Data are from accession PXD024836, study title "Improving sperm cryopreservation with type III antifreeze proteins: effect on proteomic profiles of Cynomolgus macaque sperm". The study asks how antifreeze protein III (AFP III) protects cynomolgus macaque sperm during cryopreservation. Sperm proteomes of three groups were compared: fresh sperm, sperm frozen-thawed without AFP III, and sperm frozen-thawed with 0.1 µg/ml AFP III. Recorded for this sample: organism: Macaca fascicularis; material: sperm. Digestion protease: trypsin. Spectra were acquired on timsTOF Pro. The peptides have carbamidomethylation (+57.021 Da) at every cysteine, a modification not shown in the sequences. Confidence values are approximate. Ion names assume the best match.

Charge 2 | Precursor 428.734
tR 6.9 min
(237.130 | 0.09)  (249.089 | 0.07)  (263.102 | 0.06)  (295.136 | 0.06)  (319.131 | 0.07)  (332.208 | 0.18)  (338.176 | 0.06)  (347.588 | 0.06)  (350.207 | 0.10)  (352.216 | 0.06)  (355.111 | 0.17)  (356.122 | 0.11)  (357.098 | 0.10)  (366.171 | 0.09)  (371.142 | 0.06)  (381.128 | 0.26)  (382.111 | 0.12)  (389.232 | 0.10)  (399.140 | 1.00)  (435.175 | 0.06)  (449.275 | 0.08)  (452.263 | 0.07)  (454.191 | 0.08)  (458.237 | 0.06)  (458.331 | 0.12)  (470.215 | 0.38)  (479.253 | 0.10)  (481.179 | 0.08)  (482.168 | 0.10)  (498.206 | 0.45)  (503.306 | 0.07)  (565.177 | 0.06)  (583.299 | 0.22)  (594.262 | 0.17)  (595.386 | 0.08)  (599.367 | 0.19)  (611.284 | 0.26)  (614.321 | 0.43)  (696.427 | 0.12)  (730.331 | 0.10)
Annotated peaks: 399.140: b3, 498.206: b4, 470.215: a4, 611.284: b5, 381.128: b3-H2O, 583.299: a5, 458.331: y4, 696.427: y6, 595.386: y5, 371.142: a3
Candidates, best first:
1. CTHVLVK, probability 98%
Cleavages seen: 5 of 6 | Order not shown by the fragments: V6-K7